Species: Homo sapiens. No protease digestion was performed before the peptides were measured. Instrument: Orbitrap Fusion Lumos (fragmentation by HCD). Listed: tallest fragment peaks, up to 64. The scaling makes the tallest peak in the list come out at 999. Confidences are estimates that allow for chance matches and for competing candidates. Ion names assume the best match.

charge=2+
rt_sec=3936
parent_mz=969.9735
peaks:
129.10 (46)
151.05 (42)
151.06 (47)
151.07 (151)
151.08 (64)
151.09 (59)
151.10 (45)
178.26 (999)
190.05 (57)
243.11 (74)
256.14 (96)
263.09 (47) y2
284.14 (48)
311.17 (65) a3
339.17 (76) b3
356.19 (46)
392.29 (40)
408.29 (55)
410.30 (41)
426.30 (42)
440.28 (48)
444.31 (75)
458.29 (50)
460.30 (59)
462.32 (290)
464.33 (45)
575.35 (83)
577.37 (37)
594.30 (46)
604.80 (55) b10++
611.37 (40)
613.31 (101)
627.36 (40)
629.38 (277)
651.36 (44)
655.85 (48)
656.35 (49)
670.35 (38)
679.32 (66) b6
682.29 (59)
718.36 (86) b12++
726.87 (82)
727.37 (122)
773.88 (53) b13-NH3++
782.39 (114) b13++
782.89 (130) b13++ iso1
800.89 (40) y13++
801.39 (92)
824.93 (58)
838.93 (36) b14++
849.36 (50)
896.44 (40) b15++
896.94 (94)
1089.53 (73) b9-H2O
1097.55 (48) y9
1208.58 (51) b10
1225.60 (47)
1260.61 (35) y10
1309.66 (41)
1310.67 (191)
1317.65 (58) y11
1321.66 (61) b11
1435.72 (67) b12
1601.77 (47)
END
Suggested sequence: [Gln->pyro-Glu]-QNLPWGYKHTLNQIDE (0.99)
Modifications: cyclisation to pyroglutamate on the N-terminus | Chemical formula: C88H127N23O27 | Precursor mass error: +2.7 ppm | Intensity explained: 22% | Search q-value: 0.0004 | Protein match: Alpha-2-HS-glycoprotein (AHSG, P02765) | Neutral mass: 1937.932 Da | Residues the ladder does not order: Q1-L3, P4-W5, K8-T10